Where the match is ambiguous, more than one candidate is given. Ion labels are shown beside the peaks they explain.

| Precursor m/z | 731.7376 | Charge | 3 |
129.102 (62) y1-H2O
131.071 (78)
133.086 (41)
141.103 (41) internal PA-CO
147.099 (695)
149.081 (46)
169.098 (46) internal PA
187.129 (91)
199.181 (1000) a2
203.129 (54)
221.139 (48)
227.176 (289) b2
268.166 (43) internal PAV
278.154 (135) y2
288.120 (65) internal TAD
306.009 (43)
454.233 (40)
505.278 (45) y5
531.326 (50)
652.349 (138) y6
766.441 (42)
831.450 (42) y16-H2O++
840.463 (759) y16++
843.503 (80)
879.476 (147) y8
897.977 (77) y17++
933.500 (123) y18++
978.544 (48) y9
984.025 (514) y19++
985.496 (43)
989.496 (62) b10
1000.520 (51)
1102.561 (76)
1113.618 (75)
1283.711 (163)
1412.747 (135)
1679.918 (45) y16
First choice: IITADPAVEGILVNIFGGIMK and a sodium ion in place of a proton (+21.982 Da), position not fixed by the fragments (confidence 90%)
Measured neutral mass: 2192.191 Da

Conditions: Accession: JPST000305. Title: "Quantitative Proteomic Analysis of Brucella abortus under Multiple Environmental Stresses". Origin (species): Brucella abortus. Experimental condition: strain: 104-M; material: cells. Enzyme used for proteolysis: trypsin. Source instrument: Q Exactive.